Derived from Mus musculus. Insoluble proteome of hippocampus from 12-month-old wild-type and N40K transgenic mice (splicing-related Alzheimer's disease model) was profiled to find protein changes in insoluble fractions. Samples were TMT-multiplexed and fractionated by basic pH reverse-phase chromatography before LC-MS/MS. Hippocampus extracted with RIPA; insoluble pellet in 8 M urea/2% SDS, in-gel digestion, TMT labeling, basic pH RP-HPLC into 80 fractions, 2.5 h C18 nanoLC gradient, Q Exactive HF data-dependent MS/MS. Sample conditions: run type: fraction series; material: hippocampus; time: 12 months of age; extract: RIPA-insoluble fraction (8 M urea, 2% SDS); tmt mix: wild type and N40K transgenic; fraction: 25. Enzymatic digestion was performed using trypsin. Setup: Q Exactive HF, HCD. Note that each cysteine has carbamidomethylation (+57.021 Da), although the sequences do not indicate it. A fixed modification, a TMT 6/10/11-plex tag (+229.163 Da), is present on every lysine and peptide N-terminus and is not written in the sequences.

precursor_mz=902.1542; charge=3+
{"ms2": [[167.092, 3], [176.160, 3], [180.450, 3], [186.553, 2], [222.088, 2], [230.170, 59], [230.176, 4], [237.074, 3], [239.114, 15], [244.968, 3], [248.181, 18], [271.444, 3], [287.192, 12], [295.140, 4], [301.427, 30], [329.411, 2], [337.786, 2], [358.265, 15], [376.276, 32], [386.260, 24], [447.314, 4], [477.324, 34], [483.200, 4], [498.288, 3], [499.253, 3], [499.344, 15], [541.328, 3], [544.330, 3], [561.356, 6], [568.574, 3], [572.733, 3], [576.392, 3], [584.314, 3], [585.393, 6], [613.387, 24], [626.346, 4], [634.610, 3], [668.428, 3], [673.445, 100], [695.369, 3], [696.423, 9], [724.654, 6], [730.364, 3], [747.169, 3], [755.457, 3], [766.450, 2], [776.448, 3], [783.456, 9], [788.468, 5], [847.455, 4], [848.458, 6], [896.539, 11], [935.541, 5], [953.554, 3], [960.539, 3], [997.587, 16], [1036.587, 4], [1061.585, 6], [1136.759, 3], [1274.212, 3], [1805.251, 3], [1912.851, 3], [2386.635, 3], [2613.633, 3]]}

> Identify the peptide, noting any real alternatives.
1. GVLNM[Oxidation]SLTPSQGTHTFDPVTK - 99%

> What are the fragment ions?
y4+ 673.445, intact tag 230.170, y2+ 477.324, y1+ 376.276, b2+ 386.260, b4+ 613.387, b8-CH4SO+ 997.587, b3+ 499.344, a2+ 358.265, int TH 239.114, b1+ 287.192, b7-CH4SO+ 896.539, b6-CH4SO+ 783.456, b5-CH4SO+ 696.423, a4+ 585.393, b8+ 1061.585, y6+ 935.541, y5+ 788.468, b6+ 847.455, y7+ 1036.587, b7+ 960.539, y3+ 576.392

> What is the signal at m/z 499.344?
m/z 499.344, ion b3+, the first 3 residues (GVL), charge 1+.

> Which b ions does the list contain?
b1, b2, b3, b4, b6, b7 and b8.